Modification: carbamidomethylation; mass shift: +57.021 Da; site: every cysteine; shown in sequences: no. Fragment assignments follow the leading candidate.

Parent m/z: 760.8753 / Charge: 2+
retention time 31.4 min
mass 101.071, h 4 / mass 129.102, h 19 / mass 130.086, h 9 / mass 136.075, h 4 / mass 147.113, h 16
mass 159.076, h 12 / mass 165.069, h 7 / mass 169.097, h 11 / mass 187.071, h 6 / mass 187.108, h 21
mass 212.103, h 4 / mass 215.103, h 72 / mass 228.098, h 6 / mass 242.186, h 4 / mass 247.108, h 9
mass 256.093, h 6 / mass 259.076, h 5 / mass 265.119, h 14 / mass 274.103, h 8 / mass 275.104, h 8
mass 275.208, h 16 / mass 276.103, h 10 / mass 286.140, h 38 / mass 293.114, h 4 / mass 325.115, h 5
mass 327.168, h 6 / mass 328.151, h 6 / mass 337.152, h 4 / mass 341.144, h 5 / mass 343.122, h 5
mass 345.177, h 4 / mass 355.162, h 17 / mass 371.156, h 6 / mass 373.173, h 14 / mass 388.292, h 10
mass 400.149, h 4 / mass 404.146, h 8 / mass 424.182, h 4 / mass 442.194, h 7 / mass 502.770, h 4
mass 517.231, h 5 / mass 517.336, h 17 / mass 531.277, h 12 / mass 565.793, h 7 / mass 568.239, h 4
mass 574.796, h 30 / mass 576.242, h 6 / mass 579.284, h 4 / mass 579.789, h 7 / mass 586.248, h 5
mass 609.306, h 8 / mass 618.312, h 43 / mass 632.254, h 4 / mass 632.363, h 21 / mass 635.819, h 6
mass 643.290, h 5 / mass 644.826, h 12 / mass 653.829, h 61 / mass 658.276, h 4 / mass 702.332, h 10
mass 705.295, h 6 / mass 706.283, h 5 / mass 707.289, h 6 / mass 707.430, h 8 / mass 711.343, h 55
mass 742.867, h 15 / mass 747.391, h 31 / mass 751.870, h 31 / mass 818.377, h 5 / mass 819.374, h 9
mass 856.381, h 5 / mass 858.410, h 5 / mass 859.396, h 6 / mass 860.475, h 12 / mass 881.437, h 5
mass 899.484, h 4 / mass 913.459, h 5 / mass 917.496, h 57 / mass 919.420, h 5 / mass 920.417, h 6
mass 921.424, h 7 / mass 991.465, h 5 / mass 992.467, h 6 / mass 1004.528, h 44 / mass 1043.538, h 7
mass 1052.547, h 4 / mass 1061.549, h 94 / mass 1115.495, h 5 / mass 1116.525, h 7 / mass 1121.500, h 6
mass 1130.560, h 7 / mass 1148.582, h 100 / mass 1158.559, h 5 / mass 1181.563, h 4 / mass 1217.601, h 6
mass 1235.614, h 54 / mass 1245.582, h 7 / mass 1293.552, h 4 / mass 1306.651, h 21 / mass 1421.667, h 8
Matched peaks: 147.113 y1, 275.208 y2, 388.292 y3, 517.336 y4, 632.363 y5, 747.391 y6, 860.475 y7, 917.496 y8, 1004.528 y9, 502.770 y9++, 1061.549 y10, 531.277 y10++, 1148.582 y11, 574.796 y11++, 1235.614 y12, 618.312 y12++, 1306.651 y13, 653.829 y13++, 1421.667 y14, 711.343 y14++, 215.103 b2, 286.140 b3, 373.173 b4, 517.231 b6, 129.102 y1-H2O, 130.086 y1-NH3, 899.484 y8-H2O, 1043.538 y10-H2O, 565.793 y11-H2O++, 1217.601 y12-H2O, 609.306 y12-H2O++, 644.826 y13-H2O++, 702.332 y14-H2O++, 355.162 b4-H2O, 442.194 b5-H2O, 586.248 b7-H2O, 187.108 a2, 345.177 a4, 751.870 parent-H2O++, 159.076 internal AS, 187.071 internal DA, 242.186 internal LK, 256.093 internal DAS-H2O, 274.103 internal DAS
Proposed peptide: VDASSGSGLDDELKK
Probability correct: 99%
Competing matches: -
Error: -0.4 ppm
Neutral mass: 1519.736 Da
Residues the ladder does not order: none

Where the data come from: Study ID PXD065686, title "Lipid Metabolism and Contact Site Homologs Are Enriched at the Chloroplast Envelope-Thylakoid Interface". The sample is from Lathyrus oleraceus. Sample conditions: material: chloroplast membrane fraction; extract: sucrose gradient membrane fraction, in-gel tryptic digest. The proteins had been digested by trypsin. For these measurements the instrument was Orbitrap Eclipse.